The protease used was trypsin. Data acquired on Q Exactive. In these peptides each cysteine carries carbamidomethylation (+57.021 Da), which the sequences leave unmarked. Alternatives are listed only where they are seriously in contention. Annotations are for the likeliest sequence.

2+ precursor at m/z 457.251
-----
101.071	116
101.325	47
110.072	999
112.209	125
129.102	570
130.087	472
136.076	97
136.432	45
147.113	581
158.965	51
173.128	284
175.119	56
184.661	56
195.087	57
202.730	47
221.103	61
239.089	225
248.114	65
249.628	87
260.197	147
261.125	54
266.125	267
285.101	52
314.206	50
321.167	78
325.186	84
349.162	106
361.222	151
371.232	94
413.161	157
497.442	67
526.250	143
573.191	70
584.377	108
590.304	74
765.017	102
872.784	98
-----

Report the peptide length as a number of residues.
Residues: 8.

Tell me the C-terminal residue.
It is lysine (K).

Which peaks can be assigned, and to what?
Imm-H 110.07
y1 147.11
y1-H2O 129.10
y1-NH3 130.09
b3 266.13
b4 413.16
y2 260.20
b5 526.25
a2 101.07
y5-CH4SO 584.38
b4-CH4SO 349.16
y3-NH3 371.23
b6-CH4SO 590.30
b3-H2O 248.11
GH internal 195.09
M[Oxidation]I internal 261.13
HM[Oxidation] internal 285.10

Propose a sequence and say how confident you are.
AGHM[Oxidation]IQIK (high)

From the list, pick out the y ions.
y1 and y2.

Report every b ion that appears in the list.
b3, b4 and b5.

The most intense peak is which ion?
m/z 110.072 is due to Imm-H, that is, the immonium ion of histidine.